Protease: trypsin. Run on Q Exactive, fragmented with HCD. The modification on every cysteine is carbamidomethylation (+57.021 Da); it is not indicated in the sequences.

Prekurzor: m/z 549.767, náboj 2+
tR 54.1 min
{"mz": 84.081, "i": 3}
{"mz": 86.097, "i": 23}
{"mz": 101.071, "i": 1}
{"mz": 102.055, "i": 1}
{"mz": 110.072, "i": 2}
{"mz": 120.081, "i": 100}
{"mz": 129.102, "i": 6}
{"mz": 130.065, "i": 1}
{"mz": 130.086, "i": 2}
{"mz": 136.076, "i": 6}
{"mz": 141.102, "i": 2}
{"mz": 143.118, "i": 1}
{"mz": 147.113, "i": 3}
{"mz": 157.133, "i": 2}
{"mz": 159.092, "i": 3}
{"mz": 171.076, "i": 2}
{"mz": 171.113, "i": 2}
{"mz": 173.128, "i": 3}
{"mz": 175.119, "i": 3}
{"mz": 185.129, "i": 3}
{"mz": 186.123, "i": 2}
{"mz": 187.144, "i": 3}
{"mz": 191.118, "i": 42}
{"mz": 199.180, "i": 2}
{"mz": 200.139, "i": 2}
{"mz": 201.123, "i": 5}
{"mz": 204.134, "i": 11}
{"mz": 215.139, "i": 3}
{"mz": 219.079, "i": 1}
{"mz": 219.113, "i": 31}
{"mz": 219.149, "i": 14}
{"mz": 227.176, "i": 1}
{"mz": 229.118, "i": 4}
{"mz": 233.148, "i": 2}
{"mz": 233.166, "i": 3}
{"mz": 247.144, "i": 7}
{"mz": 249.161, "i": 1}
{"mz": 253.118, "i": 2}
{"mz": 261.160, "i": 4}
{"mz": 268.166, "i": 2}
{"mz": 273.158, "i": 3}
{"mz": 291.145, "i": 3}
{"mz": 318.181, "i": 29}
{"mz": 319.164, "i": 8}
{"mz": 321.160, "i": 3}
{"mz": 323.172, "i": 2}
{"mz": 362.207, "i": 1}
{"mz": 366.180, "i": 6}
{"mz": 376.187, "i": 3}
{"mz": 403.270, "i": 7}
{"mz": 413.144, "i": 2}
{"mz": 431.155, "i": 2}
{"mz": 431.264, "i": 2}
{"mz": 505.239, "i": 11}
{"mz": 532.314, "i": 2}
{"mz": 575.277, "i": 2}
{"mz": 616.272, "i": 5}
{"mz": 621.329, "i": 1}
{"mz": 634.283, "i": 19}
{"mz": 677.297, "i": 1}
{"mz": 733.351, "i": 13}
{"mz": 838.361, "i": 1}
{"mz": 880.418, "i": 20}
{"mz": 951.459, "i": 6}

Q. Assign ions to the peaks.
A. y_1 +K at 147.113; y_2 +G at 204.134; y_3 +D at 319.164; y_4 +W at 505.239; y_5 +E at 634.283; y_6 +V at 733.351; y_7 +F at 880.418; y_8 +A at 951.459; b_2 +FA at 219.113; b_3 +F at 366.180; y_1-H2O at 129.102; y_1-NH3 at 130.086; y_2-H2O at 186.123; y_5-H2O at 616.272; a_2 at 191.118; VE-CO internal at 201.123; FV-CO internal at 219.149; VE internal at 229.118; FV internal at 247.144; AFV internal at 318.181; FVE internal at 376.187; EWD-H2O internal at 413.144; EWD internal at 431.155; immonium K-NH3 at 84.081; immonium E at 102.055; immonium F at 120.081; immonium W at 159.092

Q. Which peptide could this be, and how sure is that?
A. FAFVEWDGK, very high

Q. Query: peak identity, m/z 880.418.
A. That's y_7 at m/z 880.418, in other words the last 7 residues (FVEWDGK), charge 1+.

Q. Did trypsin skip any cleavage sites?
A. None.